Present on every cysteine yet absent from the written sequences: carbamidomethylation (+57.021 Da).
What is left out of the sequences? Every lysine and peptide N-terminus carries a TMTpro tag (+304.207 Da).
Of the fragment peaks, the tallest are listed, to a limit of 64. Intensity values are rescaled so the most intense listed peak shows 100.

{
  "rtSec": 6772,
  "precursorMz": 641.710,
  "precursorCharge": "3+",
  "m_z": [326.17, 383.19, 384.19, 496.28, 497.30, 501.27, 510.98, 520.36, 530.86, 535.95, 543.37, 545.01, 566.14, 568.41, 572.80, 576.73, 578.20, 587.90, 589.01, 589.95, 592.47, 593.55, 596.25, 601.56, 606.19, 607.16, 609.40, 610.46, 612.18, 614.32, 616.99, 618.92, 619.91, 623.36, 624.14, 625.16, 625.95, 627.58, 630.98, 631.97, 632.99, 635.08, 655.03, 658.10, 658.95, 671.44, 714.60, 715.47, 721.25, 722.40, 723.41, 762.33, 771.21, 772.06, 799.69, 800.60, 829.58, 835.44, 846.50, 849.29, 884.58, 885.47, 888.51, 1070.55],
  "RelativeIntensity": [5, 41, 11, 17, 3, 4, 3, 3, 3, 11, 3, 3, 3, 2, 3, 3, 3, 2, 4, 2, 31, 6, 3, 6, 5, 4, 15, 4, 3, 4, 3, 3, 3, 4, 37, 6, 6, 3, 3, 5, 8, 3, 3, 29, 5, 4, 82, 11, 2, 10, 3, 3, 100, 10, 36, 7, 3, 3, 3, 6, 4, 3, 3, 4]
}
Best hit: EIPDEISILLLGVAH (confidence 0.90)
PTMs: only the fixed ones
Monoisotopic mass: 1922.1049 Da
Explained intensity: 65%
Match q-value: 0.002
Observed mass: 1922.108 Da
Cleavage: one end was not made by the enzyme
Labelled peaks: 326.17 (y3), 383.19 (y4), 384.19 (y4 13C), 496.28 (y5), 497.30 (y5 13C), 535.95 (b7-H2O++), 592.47 (b8-H2O++), 609.40 (y6), 610.46 (y6 13C), 658.10 (b9++), 714.60 (b10++), 722.40 (y7), 723.41 (y7 13C), 771.21 (b11++), 799.69 (b12++), 835.44 (y8), 888.51 (b5), 1070.55 (b7-H2O)

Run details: The sample under study is from Homo sapiens. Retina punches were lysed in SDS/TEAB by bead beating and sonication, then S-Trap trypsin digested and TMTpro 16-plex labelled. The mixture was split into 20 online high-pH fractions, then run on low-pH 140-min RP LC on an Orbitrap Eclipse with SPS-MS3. Conditions of this sample: material: retina (macular punch inferior to fovea); mixed in multiplex: post-mortem interval 12 h and 18 h, 7 donors; fraction: high pH fraction 28% acetonitrile. Proteins were cut into peptides with trypsin. Fragment spectra were generated by CID and measured on Orbitrap Eclipse. Fragments were measured at unit resolution, so match them within 0.5 m/z.